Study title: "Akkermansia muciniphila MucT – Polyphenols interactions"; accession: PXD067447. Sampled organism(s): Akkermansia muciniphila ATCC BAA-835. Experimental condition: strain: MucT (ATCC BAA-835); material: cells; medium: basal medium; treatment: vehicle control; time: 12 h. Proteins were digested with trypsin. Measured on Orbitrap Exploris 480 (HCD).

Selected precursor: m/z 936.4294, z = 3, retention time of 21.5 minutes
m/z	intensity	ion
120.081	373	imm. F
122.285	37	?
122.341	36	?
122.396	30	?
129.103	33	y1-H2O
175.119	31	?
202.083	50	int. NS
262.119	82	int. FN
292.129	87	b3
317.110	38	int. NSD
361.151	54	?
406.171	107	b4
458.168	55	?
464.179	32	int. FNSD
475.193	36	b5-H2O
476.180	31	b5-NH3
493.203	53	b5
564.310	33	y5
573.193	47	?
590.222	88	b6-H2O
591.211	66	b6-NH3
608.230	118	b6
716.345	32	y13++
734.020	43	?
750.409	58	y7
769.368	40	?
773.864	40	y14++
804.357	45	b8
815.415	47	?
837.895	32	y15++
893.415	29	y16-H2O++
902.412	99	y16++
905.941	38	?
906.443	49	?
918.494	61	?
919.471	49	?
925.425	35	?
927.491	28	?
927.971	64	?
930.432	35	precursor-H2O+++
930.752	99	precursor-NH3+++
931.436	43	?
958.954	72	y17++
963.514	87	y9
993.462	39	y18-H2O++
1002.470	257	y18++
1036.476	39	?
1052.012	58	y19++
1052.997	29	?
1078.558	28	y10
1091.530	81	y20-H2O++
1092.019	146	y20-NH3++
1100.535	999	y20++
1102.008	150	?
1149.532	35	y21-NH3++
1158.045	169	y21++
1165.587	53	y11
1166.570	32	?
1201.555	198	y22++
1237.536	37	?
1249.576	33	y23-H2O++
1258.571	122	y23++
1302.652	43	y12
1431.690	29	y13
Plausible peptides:
1) SGFNSDPVSLEQDEHSDNVSVRSSSK (almost certain)
Modified residues: none; Elemental formula: C114H179N35O48; Share of listed intensity explained: 79%; Bond coverage: 17 of 25; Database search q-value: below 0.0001; From protein: non-specific serine/threonine protein kinase (Amuc_1421, B2UKX1); Residues: 4-29; Neutral mass: 2806.266 Da